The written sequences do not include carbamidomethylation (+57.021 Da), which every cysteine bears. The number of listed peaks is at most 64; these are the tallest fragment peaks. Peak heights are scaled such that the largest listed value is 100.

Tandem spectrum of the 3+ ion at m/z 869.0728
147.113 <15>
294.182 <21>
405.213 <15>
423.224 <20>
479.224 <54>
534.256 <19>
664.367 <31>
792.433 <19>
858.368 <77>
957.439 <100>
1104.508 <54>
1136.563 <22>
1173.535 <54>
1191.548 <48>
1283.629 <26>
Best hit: [Formyl]-RAGAEGSSNVFSMFDQTQIQEFK (0.75)
Observed mass: 2604.197 Da
Annotation:
147.113 <15> y1
294.182 <21> y2
405.213 <15> y3-H2O
423.224 <20> y3
479.224 <54> b10^2
534.256 <19> y4-NH3
664.367 <31> y5
792.433 <19> y6
858.368 <77> b9
957.439 <100> b10
1104.508 <54> b11
1136.563 <22> y9
1173.535 <54> b12-H2O
1191.548 <48> b12
1283.629 <26> y10

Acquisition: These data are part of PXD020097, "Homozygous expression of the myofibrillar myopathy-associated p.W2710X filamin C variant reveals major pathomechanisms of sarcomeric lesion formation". Material from Mus musculus was analysed. The sample: material: soleus muscle fiber sarcoplasm, laser-microdissected; extract: tryptic digest. Enzyme used for proteolysis: trypsin. For these measurements the instrument was Q Exactive.